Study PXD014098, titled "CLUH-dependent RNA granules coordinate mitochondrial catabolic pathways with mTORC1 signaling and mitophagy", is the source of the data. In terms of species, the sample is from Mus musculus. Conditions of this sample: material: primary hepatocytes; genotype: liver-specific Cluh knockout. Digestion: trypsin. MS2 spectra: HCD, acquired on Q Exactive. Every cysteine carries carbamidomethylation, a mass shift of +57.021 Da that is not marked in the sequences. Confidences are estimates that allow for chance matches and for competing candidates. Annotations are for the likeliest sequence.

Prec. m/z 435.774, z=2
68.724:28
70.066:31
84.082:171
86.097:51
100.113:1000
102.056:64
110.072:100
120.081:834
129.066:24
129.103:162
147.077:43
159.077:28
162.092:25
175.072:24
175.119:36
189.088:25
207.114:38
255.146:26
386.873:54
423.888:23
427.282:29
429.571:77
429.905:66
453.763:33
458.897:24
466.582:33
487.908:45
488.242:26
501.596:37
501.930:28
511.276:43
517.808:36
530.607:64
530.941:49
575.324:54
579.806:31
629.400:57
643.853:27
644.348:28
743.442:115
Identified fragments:
175.119  y1
629.400  y5
129.066  b2
86.097  immonium L/I
102.056  immonium E
Putative peptide: GAIEVLIR
Reliability: toss-up
Observed mass: 869.533 Da